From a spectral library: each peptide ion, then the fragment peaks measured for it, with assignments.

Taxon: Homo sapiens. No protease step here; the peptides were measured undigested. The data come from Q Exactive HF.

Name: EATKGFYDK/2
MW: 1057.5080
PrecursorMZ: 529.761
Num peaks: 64
74.06 9 imm(T)
83.70 6
83.71 7
84.04 9 imm(E-H2O)
84.08 68 imm(K-NH3)
86.10 9
88.04 2 imm(D)
101.11 2 imm(K)
102.06 10 a1
110.07 7
115.09 3
120.08 5 imm(F)
129.10 100 y1-H2O
130.09 17 y1-NH3
130.77 4
130.78 8
130.79 6
136.08 18 imm(Y)
141.10 2
147.11 27 y1
155.08 6
169.10 2
173.09 18 a2
183.08 5 b2-H2O
186.12 2
201.09 8 b2
201.12 3
203.10 2
205.10 3
209.92 4
212.14 3
215.14 3
226.12 5
226.16 5
230.15 9
244.13 3 b5 2+
262.14 13 y2
284.12 3 b3-H2O
394.21 2
409.22 3
425.20 6 y3
429.72 2 y7 2+
451.23 2
469.24 3 b5-H2O
483.19 3 internal GFYD
487.30 3
512.27 2
520.76 3 prec-H2O 2+
523.13 2
537.31 4
572.27 4 y4
611.28 4 y5-H2O
616.31 3 b6-H2O
629.29 34 y5
634.37 13
712.33 3
751.37 3
757.39 11 y6
826.73 2
858.43 9 y7
894.39 3 b8-H2O
1035.60 3
1037.91 3
1053.98 3
Conf.: 0.99

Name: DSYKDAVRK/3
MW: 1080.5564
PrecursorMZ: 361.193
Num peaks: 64
83.69 10
83.70 28
84.05 16
84.08 70 imm(K-NH3)
86.10 21
88.04 68 a1
90.06 8
102.06 11
109.07 6
115.05 7
129.02 15
129.07 7
129.10 100 y1-H2O
130.05 19
130.09 6 y1-NH3
130.77 8
130.78 31
130.79 14
136.08 52 imm(Y)
143.12 7
147.11 10 y1
151.07 4
157.06 6
159.09 5
165.05 4
167.07 5
175.07 42 a2
175.12 6
183.11 6
185.08 24
185.09 4
187.07 5
200.03 4
203.02 6
203.07 5 b2
206.43 4
210.62 7
211.70 4
215.49 4
219.14 18
223.11 15
230.08 5
237.16 13 y4 2+
256.18 5
267.81 4
286.19 5 y2-NH3
292.17 5
303.21 12 y2
345.22 8
349.02 5
349.21 5
402.28 14 y3
460.25 9
473.32 30 y4
523.09 7
523.13 8
533.74 6
586.77 6
588.35 58 y5
609.25 7 b5
716.44 8 y6
723.31 29
906.07 7
928.80 8
Conf.: 0.99